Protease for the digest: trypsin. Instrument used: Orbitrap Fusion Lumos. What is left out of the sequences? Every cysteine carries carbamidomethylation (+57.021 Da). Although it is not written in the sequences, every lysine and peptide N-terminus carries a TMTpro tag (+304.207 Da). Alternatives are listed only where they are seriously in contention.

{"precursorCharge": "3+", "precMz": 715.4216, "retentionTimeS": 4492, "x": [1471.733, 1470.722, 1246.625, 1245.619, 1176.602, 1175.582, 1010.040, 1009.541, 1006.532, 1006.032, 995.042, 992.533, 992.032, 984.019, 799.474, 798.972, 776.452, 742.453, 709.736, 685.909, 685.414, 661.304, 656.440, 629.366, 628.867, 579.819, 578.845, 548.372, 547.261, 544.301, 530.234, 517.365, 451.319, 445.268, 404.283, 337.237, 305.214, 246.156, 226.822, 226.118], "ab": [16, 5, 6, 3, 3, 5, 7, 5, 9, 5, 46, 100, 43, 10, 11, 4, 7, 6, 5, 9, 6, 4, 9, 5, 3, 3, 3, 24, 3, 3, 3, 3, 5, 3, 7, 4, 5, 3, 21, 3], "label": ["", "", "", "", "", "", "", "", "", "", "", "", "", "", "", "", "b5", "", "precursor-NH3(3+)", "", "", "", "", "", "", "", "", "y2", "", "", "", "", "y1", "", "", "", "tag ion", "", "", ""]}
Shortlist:
- LGTAEIESALVAHPK [0.60]